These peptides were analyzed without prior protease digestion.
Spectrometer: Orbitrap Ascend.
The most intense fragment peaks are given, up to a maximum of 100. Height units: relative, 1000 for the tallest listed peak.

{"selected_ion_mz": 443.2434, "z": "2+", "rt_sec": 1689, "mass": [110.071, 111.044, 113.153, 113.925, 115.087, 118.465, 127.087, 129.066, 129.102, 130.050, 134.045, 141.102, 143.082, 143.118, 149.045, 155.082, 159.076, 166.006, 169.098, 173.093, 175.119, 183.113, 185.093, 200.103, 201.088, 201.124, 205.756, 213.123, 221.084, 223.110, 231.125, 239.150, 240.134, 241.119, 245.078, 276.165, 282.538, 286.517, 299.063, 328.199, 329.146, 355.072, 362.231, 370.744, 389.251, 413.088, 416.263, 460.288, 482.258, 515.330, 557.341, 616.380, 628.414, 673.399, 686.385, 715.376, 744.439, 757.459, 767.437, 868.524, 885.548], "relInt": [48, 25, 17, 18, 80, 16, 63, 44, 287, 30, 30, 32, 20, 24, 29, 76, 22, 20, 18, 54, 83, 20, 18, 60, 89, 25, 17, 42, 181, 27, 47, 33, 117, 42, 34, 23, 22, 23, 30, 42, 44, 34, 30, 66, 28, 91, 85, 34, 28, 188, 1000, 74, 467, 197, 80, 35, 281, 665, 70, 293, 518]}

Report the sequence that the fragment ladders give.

With a charge of 2+, the precursor at m/z 443.2434 amounts to 884.472 Da as a neutral molecule.

y-ion series, C-terminus onward, starting at 19.018 (water plus a proton):
y1 175.119: +156.101 = R
y2 276.165: +101.046 = T
y3 389.251: +113.086 = L/I
y4 460.288: +71.037 = A
y5 557.341: +97.053 = P
y6 686.385: +129.044 = E
From the last y ion to the whole peptide (MH+): 199.09 = tentatively A + Q, order unknown

b-ion series, N-terminus onward, starting at 1.007 (a proton):
b? 129.066: +128.059 = tentatively Q, or A + G, order unknown
b? 200.103: +71.037 = A
b? 329.146: +129.043 = E

So far the sequence reads <128.059>AEPALTR, with masses in place of the unread parts. L stands for leucine or isoleucine, which have the same mass.

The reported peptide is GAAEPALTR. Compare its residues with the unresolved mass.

The gap of 128.059 is GA, calculated 128.059.
The whole peptide comes to 884.472 Da, against 884.472 measured.

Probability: 99%
Assignments: y5 557.341, y1 175.119, y6 686.385, b3 200.103, b2 129.066, b4 329.146, y4 460.288, y3 389.251, y2 276.165